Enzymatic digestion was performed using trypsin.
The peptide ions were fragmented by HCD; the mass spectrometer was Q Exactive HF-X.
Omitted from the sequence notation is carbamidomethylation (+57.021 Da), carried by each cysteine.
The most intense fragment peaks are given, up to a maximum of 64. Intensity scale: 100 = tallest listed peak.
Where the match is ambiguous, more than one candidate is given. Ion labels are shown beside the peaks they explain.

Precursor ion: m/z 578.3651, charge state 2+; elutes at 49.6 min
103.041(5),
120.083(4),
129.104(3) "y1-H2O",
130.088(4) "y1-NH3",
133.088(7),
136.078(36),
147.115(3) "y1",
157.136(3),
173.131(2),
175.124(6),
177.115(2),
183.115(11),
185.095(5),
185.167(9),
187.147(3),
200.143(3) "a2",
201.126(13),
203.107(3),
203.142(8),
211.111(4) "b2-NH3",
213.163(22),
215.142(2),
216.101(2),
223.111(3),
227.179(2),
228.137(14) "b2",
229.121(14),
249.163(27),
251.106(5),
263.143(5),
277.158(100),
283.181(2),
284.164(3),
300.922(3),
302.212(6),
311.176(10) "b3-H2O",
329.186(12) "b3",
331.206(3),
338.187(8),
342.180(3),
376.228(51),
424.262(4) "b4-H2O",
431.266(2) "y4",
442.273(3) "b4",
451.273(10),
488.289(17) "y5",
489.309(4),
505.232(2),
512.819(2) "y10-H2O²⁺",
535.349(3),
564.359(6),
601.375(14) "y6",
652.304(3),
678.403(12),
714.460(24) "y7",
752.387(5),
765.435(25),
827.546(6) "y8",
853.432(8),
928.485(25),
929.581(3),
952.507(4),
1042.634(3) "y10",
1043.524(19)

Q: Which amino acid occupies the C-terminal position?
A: K, lysine.

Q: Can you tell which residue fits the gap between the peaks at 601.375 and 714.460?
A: The gap is 113.085, which matches leucine or isoleucine (L/I), residue mass 113.084.

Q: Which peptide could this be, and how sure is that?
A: INTILIGGNLK, probability 99%

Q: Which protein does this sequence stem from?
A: DeoR/GlpR family DNA-binding transcription regulator (CKN69_07605, A0A2R7ZZK6, Carnobacterium divergens), residues 134 to 144.

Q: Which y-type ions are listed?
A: y1, y4, y5, y6, y7, y8 and y10.

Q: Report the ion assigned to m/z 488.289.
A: The ion observed at m/z 488.289 is y5. It represents the last 5 residues (GGNLK), charge 1+.

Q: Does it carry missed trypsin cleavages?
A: None.